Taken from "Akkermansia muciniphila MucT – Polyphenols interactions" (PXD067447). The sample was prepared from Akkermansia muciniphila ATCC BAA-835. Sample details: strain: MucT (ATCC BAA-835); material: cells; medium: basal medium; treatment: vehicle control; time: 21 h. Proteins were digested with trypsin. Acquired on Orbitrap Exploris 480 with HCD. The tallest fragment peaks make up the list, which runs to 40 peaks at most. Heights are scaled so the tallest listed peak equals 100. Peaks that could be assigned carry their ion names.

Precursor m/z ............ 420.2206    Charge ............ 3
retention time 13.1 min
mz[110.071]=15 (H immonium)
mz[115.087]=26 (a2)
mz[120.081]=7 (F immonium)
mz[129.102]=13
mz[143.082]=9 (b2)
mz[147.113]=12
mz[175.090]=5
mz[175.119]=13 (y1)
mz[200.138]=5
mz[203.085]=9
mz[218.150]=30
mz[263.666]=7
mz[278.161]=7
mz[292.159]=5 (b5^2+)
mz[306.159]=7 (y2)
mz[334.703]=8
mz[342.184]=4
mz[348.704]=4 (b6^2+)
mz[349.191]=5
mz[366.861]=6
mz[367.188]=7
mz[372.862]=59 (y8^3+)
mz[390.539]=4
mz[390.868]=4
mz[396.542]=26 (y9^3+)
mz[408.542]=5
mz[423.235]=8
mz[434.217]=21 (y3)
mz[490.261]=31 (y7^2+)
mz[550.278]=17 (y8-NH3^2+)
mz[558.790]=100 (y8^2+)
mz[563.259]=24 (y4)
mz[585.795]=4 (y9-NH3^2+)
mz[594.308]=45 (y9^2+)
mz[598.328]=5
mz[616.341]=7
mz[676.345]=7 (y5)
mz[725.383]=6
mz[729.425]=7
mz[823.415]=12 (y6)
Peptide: AAHRFLEQMR
Assignment confidence: 0.99
Modifications: none
Formula: C54H87N19O14S
Intensity explained: 73%
Source protein: L-serine dehydratase (Amuc_1268, B2URK8)
Protein positions: 27-36